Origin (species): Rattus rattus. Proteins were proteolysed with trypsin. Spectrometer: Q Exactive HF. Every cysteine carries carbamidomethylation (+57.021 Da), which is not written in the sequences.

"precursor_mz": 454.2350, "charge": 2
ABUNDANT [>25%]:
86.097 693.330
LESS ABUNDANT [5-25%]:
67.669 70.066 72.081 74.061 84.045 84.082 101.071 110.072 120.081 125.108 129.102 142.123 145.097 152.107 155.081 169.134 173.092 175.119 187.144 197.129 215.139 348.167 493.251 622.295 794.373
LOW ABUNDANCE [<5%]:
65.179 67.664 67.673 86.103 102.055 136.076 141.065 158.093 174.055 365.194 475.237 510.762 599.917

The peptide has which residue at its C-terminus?
R, arginine.

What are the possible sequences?
LTAEQW[Trp->Kynurenin]R
Assignment confidence: probable, 90%

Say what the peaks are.
175.12 (y1); 365.19 (y2); 493.25 (y3); 622.30 (y4); 693.33 (y5); 794.37 (y6); 215.14 (b2); 158.09 (y1-NH3); 348.17 (y2-NH3); 197.13 (b2-H2O); 187.14 (a2); 145.10 (int TA-CO); 155.08 (int TA-H2O); 173.09 (int TA); 74.06 (immonium T); 84.05 (immonium E-H2O); 86.10 (immonium L/I); 101.07 (immonium Q); 102.06 (immonium E)

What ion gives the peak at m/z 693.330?
m/z 693.330 represents y5, namely the last 5 residues (AEQWR), charge 1+.

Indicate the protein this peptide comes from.
Ig lambda-2 chain C region (P20767, Rattus norvegicus), residues 72 to 78 (shared; other genes: 1).